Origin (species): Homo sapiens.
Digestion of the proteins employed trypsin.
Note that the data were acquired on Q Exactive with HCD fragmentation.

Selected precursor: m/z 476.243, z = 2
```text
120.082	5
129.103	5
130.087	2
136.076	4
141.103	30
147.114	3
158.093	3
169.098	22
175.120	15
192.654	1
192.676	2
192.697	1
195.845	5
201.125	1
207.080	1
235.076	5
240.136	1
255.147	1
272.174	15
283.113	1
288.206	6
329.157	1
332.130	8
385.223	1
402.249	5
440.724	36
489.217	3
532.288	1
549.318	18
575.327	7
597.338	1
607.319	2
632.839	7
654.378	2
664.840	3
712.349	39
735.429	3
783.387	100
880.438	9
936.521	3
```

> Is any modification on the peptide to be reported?
Affirmative: dioxidation on M4.

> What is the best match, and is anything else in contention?
APAM(+31.99)FNIR (90%)

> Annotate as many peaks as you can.
imm F at 120.08 | a(2) at 141.10 | y(1)-NH3 at 158.09 | b(2) at 169.10 | y(1) at 175.12 | internal AM(+31.99)-CO at 207.08 | internal AM(+31.99) at 235.08 | b(3) at 240.14 | y(2) at 288.21 | internal PAM(+31.99) at 332.13 | y(3)-NH3 at 385.22 | y(3) at 402.25 | y(7)(2+) at 440.72 | y(4)-NH3 at 532.29 | y(4) at 549.32 | y(5) at 712.35 | y(6) at 783.39 | y(7) at 880.44

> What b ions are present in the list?
b2 and b3.

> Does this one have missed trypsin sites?
Count: 0.